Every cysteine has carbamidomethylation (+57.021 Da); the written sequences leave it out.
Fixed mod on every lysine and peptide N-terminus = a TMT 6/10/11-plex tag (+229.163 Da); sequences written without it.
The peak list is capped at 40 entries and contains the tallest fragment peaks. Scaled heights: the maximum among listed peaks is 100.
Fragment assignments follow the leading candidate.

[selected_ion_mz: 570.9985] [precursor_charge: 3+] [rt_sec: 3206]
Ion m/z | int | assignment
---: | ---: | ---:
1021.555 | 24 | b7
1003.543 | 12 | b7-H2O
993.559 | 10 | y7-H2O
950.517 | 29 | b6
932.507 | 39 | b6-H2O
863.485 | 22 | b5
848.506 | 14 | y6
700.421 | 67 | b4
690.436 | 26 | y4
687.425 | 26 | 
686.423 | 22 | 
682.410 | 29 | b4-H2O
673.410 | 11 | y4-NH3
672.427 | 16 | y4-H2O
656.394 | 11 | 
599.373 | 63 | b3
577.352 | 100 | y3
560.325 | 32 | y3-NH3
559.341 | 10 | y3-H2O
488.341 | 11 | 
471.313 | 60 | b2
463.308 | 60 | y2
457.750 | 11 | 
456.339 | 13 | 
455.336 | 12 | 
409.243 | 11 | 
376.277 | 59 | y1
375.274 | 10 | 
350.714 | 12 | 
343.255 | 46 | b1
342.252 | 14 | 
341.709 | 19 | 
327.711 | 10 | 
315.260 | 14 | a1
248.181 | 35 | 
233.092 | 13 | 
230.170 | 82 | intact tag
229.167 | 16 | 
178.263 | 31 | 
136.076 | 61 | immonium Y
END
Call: LQQTYSALNSK
Probability correct: 99%
Modifications: only the fixed ones
Theoretical neutral mass: 1709.9718 Da
Explained intensity: 76%
Bonds covered: 10 of 10
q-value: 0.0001
Order not fixed by the main ion series: none

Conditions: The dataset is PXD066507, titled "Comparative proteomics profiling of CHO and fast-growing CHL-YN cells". The sample is from Cricetulus griseus. The sample: tmt channels: CHO-K1-IgG cells, CHL-YN-IgG cells, lung tissue (triplicates); fraction: 24. The digest was prepared with trypsin. Note that the data were acquired on Orbitrap Fusion Lumos with HCD fragmentation.